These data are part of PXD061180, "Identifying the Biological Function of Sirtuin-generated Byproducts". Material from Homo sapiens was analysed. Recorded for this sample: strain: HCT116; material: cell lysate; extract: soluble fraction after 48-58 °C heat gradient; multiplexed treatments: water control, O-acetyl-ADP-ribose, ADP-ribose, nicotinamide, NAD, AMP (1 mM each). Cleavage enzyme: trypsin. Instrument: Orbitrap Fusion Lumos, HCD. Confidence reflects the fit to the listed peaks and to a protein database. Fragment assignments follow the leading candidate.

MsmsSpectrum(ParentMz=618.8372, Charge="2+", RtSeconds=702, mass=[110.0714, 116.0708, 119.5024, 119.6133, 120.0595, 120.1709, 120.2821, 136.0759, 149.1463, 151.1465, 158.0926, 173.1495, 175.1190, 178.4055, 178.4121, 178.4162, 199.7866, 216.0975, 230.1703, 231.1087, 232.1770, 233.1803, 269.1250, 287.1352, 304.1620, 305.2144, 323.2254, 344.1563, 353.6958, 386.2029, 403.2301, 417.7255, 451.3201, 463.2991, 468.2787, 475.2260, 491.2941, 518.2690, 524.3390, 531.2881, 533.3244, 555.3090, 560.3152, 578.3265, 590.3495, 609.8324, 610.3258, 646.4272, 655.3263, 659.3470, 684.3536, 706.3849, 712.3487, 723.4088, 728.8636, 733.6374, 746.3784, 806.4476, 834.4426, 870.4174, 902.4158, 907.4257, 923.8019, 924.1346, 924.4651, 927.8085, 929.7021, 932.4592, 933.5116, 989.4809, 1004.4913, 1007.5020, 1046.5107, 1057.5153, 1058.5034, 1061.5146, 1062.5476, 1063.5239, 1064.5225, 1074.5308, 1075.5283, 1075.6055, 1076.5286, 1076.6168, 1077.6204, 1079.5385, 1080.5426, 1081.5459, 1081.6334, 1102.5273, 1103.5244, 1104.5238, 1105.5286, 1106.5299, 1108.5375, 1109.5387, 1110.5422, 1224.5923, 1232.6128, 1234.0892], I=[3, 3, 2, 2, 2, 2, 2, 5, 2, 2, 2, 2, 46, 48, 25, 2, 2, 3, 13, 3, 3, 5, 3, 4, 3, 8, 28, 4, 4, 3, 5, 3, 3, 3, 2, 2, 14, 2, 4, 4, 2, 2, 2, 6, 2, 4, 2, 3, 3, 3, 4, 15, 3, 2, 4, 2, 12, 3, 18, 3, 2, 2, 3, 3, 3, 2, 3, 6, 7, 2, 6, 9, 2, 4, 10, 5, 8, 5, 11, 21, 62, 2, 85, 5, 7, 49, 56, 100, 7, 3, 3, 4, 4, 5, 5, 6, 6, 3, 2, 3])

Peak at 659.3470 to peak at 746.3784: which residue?
The separation is 87.0314, consistent with serine (S) at residue mass 87.0320.

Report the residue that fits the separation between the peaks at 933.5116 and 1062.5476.
The gap equals 129.0360 and corresponds to glutamate (E), which has a residue mass of 129.0426.

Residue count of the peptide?
Its length is 7 residues.

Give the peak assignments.
- y1-NH3, 158.09
- y1, 175.12
- y2-NH3, 287.14
- y2, 304.16
- whole tag, 305.21
- y3-NH3, 386.20
- y3, 403.23
- a1, 463.30
- b1, 491.29
- y4, 531.29
- b2-H2O, 560.32
- b2, 578.33
- precursor-H2O++, 609.83
- precursor-NH3++, 610.33
- y5, 659.35
- b3, 706.38
- y6, 746.38
- a4, 806.45
- b4, 834.44
- b5, 933.51
- b6, 1062.55

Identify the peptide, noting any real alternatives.
[TMTpro]-WSQQVER
P(correct): 99%

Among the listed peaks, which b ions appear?
b1, b2, b3, b4, b5 and b6.

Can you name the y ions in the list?
y1, y2, y3, y4, y5 and y6.